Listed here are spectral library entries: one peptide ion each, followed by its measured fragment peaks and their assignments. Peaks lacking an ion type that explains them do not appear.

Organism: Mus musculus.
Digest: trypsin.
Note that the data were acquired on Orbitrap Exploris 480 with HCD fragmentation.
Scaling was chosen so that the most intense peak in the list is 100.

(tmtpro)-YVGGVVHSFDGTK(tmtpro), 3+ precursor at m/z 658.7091
120.082 | 5 imm(F); 136.077 | 7 imm(Y); 209.141 | 6 VH-CO internal;
225.100 | 17 HS internal; 237.137 | 7 VH internal; 305.216 | 17 intact tag;
313.190 | 6 VGGV internal; 440.286 | 8 a1; 451.323 | 40 y1;
468.281 | 30 b1; 487.197 | 8 HSFD internal; 508.800 | 13 b7 2+;
539.290 | 8 y7-H2O 2+; 543.310 | 8 b8-H2O 2+; 548.296 | 5 y7 2+;
552.315 | 9 b8 2+; 552.371 | 12 y2; 567.350 | 21 b2;
609.393 | 42 y3; 624.371 | 7 b3; 681.394 | 72 b4;
724.421 | 28 y4; 752.468 | 31 a5; 780.463 | 100 b5;
851.536 | 8 a6; 871.491 | 21 y5; 879.532 | 81 b6;
940.513 | 7 y6-H2O; 958.523 | 41 y6; 1095.583 | 10 y7
P(correct): 0.99

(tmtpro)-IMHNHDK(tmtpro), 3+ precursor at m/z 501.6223
305.217 | 32 intact tag; 352.209 | 30 y3 2+; 400.730 | 15 b4 2+;
418.301 | 70 b1; 451.323 | 42 y1; 549.343 | 100 b2;
566.352 | 77 y2; 686.401 | 22 b3; 703.412 | 22 y3
P(correct): 0.98

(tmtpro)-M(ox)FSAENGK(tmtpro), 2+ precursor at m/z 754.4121
305.216 | 19 intact tag; 451.324 | 12 y1; 452.253 | 10 b1;
508.345 | 15 y2; 535.325 | 7 b2-CH4SO; 622.355 | 14 b3-CH4SO;
622.390 | 20 y3; 693.394 | 11 b4-CH4SO; 722.413 | 100 p-CH4SO 2+;
751.432 | 10 y4; 822.437 | 10 b5-CH4SO; 822.476 | 5 y5;
909.503 | 12 y6; 936.482 | 10 b6-CH4SO; 1056.573 | 19 y7
P(correct): 0.99

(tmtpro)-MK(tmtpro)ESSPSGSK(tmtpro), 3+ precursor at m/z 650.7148
305.216 | 41 intact tag; 451.323 | 100 y1; 538.356 | 59 y2;
542.825 | 14 b4 2+; 595.377 | 14 y3; 779.463 | 39 y5;
866.497 | 10 y6; 953.530 | 12 y7; 997.604 | 11 b3
P(correct): 0.99